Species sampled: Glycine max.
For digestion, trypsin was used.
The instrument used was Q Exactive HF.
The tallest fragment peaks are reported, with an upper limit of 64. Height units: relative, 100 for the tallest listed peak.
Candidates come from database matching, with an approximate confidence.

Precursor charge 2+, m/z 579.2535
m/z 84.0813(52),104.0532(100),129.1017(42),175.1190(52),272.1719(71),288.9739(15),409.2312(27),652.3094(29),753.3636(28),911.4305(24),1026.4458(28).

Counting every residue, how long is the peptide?
Peptide length = 10 residues.

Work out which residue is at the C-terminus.
R, that is, arginine.

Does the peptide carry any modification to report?
No, there is none to report.

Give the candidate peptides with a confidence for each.
1) MDGTTNEHPR (0.99)

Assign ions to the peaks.
immonium M	104.0532
y1	175.1190
y2	272.1719
y3	409.2312
y5	652.3094
y6	753.3636
y8	911.4305

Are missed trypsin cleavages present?
Count: 0.

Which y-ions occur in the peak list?
y1, y2, y3, y5, y6 and y8.

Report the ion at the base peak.
You are looking at immonium M at m/z 104.0532, which corresponds to the immonium ion of methionine.

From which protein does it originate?
Protein disulfide-isomerase (PDIL-2, A0A0R0HDA3), residues 519 to 528; number of other genes with the same peptide: 3.